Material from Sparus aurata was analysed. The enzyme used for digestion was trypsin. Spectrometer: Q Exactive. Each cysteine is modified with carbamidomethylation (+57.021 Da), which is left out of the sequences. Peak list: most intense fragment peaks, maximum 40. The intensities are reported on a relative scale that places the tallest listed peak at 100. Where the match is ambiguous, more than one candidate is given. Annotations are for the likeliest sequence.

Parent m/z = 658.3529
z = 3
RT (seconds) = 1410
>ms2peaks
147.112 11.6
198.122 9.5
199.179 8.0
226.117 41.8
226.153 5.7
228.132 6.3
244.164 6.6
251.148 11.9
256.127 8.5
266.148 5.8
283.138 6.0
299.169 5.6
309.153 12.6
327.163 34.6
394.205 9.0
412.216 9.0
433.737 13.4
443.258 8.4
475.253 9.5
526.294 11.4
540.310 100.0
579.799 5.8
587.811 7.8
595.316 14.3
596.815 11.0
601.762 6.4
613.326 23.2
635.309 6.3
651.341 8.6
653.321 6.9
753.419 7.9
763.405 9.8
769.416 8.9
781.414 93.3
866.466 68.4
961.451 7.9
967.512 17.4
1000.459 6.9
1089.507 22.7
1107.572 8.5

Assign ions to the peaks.
147.112 -> y_1, 443.258 -> y_4, 540.310 -> y_5, 769.416 -> y_7, 866.466 -> y_8, 433.737 -> y_8^2, 967.512 -> y_9, 596.815 -> y_11^2, 226.153 -> b_2, 228.132 -> b_5^2, 526.294 -> b_6, 613.326 -> b_7, 781.414 -> b_9, 1107.572 -> b_12, 651.341 -> y_6-NH3, 475.253 -> y_9-H2O^2, 587.811 -> y_11-H2O^2, 595.316 -> b_7-H2O, 763.405 -> b_9-H2O, 753.419 -> a_9, 198.122 -> internal PQ-CO, 226.117 -> internal PQ, 256.127 -> internal PAS, 266.148 -> internal PAP, 309.153 -> internal PQT-H2O, 327.163 -> internal PQT, 394.205 -> internal PAPQ, 653.321 -> internal PQTPTQ

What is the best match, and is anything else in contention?
KPASAASPAPQTPTQPPAQK
Probability correct: 0.99
Also possible: nothing close